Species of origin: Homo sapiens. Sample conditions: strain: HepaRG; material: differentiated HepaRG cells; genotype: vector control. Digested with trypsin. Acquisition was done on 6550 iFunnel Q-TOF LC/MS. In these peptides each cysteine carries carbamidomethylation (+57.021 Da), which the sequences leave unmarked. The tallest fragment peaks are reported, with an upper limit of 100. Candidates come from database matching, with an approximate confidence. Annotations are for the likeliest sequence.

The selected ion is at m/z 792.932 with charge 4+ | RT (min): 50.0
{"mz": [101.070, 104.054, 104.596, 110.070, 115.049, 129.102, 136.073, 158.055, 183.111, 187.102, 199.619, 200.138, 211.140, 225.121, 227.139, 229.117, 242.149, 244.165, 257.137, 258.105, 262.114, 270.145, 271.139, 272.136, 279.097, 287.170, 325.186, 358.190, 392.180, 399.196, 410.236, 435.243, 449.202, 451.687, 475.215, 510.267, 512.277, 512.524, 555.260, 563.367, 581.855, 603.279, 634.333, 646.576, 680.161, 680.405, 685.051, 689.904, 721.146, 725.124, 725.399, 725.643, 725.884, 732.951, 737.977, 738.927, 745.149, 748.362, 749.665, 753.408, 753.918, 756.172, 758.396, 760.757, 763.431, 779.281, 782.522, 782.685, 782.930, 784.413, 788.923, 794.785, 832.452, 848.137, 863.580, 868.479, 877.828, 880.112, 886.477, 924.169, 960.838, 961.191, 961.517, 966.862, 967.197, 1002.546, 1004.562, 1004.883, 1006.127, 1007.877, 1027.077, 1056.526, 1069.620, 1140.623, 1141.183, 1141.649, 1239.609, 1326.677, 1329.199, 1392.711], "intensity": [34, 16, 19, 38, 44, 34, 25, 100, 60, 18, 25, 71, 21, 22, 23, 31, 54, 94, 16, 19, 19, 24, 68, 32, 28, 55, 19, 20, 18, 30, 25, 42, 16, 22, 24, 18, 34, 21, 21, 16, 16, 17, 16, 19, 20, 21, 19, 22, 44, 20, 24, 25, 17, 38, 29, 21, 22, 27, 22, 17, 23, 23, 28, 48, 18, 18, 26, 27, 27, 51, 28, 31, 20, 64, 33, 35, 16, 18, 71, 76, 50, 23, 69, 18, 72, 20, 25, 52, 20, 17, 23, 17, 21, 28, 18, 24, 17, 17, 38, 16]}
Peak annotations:
| m/z | ion |
|---|---|
| 244.165 | y2 |
| 868.479 | y8 |
| 689.904 | y13²⁺ |
| 763.431 | y14²⁺ |
| 1140.623 | y20²⁺ |
| 760.757 | y20³⁺ |
| 848.137 | y22³⁺ |
| 1329.199 | y23²⁺ |
| 886.477 | y23³⁺ |
| 924.169 | y24³⁺ |
| 966.862 | y25³⁺ |
| 725.399 | y25⁴⁺ |
| 1004.562 | y26³⁺ |
| 158.055 | b1 |
| 271.139 | b2 |
| 399.196 | b3 |
| 512.277 | b4 |
| 129.102 | y1-H2O |
| 227.139 | y2-NH3 |
| 753.408 | y7-H2O |
| 392.180 | internal LDY |
| 101.070 | Imm-Q |
| 110.070 | Imm-H |
| 136.073 | Imm-Y |
| 725.643 | y25⁴⁺ isotope |
Top candidate: [Carbamyl]-NLQLDYVDLYLIHFPVSVKPGEEVIPK (low, 40%)